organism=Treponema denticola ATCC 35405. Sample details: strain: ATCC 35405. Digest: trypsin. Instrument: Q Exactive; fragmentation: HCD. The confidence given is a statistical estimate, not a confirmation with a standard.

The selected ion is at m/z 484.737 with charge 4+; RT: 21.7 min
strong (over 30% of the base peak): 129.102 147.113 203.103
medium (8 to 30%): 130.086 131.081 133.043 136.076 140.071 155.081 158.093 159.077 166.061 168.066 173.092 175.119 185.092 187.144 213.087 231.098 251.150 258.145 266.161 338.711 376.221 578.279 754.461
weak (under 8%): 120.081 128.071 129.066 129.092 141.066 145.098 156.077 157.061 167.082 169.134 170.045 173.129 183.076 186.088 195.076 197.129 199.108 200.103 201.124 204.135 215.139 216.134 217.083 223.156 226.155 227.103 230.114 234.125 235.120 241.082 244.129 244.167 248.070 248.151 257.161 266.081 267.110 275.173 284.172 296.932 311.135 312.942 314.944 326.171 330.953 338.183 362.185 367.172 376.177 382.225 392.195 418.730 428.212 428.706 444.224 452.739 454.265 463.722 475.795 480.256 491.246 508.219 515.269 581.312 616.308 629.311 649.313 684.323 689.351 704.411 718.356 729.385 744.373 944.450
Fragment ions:
129.102: y1-H2O
130.086: y1-NH3
147.113: y1
203.103: a2
213.087: b2-H2O
231.098: b2
257.161: y2-H2O
258.145: y2-NH3
275.173: y2
376.221: y3
491.246: y4
578.279: y5
581.312: y10++
649.313: y6
689.351: y12++
744.373: y13-H2O++
Shortlist:
1. TEEAQTDRKDIASDTQK 0.99
Molecular formula: C77H130N24O34
Theoretical neutral mass: 1934.9181 Da
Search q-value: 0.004
Protein match: Antigen, putative (TDE_2699, Q73J77)
Taxon: Treponema denticola
Neutral mass: 1934.919 Da
Order taken from the database: T1-E2, E3-Q5, T6-D7, R8-I11